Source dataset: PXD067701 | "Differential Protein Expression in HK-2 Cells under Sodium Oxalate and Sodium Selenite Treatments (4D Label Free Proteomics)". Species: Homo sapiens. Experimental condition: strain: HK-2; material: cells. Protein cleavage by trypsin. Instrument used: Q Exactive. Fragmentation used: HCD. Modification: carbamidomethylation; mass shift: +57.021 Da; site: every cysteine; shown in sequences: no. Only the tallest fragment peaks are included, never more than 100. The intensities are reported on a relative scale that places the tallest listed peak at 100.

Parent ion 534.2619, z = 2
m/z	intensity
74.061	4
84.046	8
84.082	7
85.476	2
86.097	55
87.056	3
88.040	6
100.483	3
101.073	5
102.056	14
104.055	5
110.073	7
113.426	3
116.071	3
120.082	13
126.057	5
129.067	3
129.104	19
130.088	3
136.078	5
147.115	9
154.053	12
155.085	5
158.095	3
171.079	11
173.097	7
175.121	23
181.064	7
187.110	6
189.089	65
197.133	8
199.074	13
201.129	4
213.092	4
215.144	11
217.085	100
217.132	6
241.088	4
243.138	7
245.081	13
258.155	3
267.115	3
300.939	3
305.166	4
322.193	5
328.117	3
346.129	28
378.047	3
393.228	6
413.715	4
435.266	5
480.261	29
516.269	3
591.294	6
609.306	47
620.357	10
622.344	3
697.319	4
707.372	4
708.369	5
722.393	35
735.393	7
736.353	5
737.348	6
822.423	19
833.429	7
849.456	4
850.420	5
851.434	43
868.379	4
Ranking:
1. SEEIESAFR (99%)
Chemical formula: C45H70N12O18 | Explained intensity: 65% | Protein: Spectrin alpha chain, non-erythrocytic 1 (SPTAN1, Q13813) | Residues: 2406-2414 | Order not fixed by the main ion series: S1-E2
Fragment ions: 217.085 b2; 189.089 a2; 86.097 Imm-L/I; 609.306 y5; 851.434 y7; 722.393 y6; 480.261 y4; 346.129 b3; 175.121 y1; 102.056 Imm-E; 199.074 b2-H2O; 120.082 Imm-F; 215.144 int(EI-CO); 84.046 Imm-E-H2O; 833.429 y7-H2O; 243.138 int(EI); 591.294 y5-H2O; 393.228 y3; 322.193 y2; 305.166 y2-NH3; 328.117 b3-H2O; 158.095 y1-NH3